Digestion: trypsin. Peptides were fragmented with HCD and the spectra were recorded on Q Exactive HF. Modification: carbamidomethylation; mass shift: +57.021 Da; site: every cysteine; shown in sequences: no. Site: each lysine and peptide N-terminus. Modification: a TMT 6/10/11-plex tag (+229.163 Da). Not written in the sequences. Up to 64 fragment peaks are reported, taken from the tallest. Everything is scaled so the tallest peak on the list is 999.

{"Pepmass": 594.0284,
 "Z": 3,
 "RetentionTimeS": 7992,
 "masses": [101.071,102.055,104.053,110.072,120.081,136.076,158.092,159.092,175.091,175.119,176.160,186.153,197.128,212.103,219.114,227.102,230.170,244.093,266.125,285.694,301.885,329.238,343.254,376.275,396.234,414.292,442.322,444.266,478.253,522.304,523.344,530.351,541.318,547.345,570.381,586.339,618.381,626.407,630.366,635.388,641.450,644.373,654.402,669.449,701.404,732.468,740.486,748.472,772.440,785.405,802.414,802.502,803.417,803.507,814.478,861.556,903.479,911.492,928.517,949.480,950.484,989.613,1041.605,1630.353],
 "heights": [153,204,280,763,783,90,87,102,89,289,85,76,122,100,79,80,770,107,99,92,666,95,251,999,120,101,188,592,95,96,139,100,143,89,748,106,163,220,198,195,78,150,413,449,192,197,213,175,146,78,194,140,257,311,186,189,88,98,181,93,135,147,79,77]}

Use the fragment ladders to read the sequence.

At charge 3+, a precursor m/z of 594.0284 gives a neutral mass of 1779.063 Da.

The y ions, taken from the C-terminus, build up from water plus a proton (19.018):
y1 175.119: +156.101 = R
y? 522.304: +347.185 = unidentified residues
y? 635.388: +113.084 = L/I
y? 748.472: +113.084 = L/I
y? 861.556: +113.084 = L/I
y? 989.613: +128.057 = Q
Taking the last y ion from MH+ leaves 790.46 = unidentified residues

b ladder from the N-terminus, baseline proton = 1.007:
b1 329.238: +328.231 = V with the terminal +229.16
b2 444.266: +115.028 = D
b3 541.318: +97.052 = P
b4 654.402: +113.084 = L/I

From b 654.402, y 989.613 and the neutral mass: 137.06 = H

Result: VDPLHQLLL[gap 347.185]R, incomplete where a mass is shown. L = Leu or Ile.

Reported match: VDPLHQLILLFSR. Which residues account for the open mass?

The gap of 347.185 is LFS, calculated 347.185.
Total: 1779.061 Da calculated, 1779.063 Da from the precursor.

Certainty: almost certain
Ions assigned:
175.119 → y1
522.304 → y4
635.388 → y5
748.472 → y6
861.556 → y7
989.613 → y8
329.238 → b1
444.266 → b2
541.318 → b3
654.402 → b4
396.234 → b5²⁺
158.092 → y1-NH3
626.407 → a4
101.071 → imm Q
110.072 → imm H
120.081 → imm F
230.170 → whole tag